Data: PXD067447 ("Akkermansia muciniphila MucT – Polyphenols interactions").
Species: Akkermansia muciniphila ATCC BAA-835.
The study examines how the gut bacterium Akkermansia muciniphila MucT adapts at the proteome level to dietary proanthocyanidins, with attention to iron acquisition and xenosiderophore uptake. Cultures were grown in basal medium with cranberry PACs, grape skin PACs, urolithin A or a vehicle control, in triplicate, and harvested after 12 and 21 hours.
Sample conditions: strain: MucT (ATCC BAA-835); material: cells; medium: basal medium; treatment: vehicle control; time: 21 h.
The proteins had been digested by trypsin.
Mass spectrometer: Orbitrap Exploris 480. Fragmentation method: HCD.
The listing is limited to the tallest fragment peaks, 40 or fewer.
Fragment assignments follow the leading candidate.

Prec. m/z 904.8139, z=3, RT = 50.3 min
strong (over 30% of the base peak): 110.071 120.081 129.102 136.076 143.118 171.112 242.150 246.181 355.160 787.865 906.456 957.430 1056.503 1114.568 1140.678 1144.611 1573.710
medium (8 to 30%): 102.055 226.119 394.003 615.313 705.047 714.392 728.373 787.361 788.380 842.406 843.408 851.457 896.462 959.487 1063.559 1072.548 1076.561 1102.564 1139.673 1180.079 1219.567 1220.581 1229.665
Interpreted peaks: 102.055 immonium E; 120.081 immonium F; 129.102 y(1)-H2O+; 136.076 immonium Y; 143.118 a(2)+; 171.112 b(2)+; 226.119 int PQ; 242.150 b(3)+; 246.181 y(2)+; 355.160 int PQE; 615.313 b(6)+; 714.392 b(7)+; 728.373 y(6)+; 787.361 y(13)++; 787.865 y(13)++ isotope; 842.406 y(7)+; 843.408 y(7)+ isotope; 957.430 y(8)+; 1056.503 y(9)+; 1139.673 b(11)+; 1140.678 b(11)+ isotope; 1219.567 y(10)+; 1573.710 y(13)+
Top candidate: VAALMEVLKLAPQEYVDNFYGDVK
Probability: 0.90
Mods: none
Molecular formula: C125H194N28O37S
Precursor mass error: +11.7 ppm
Explained intensity: 64%
Bonds covered: 11 of 23
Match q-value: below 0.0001
Source protein: Thioredoxin domain (Amuc_0147, B2ULU7)
Protein positions: 164-187
Precursor neutral mass: 2711.420 Da